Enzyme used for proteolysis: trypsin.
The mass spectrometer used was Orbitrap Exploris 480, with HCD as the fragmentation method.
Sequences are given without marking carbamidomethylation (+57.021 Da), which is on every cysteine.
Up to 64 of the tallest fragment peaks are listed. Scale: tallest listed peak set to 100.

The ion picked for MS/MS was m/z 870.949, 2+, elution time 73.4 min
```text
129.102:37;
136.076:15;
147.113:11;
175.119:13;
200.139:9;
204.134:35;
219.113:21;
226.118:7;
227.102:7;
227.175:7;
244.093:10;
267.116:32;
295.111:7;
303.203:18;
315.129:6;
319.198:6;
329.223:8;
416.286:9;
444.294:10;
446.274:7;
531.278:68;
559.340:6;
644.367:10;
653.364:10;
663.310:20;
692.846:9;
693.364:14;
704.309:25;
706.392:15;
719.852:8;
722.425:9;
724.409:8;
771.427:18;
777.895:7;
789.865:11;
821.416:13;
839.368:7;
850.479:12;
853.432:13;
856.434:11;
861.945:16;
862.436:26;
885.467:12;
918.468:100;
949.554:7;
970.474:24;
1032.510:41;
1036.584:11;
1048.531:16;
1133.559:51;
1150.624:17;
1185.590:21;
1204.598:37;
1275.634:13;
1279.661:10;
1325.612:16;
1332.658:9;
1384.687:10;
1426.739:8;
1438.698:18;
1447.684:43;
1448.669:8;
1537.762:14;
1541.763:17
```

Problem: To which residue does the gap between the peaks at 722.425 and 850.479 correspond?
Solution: Observed 128.054, residue mass 128.059, matched to glutamine (Q).

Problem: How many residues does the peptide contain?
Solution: Peptide length = 15 residues.

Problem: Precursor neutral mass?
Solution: By the relation M = (m/z − 1.00728) × 2, M is 1739.883 Da.

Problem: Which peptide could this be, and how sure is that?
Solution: AKDFENSVQYLSALR - 99%

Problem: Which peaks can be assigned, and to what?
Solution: 862.436 is precursor-NH3 2+, 1541.763 is y13, 1150.624 is y10, 861.945 is precursor-H2O 2+, 136.076 is immonium Y, 175.119 is y1, 850.479 is y7, 1036.584 is y9, 1279.661 is y11, 200.139 is b2, 722.425 is y6, 1426.739 is y12, 446.274 is y4, 949.554 is y8

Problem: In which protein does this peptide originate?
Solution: PIN domain-containing protein (F3B37_06445, A0A642CX04, Bacteroides intestinalis), residues 96 to 110 (not unique: other genes encoding it, 1).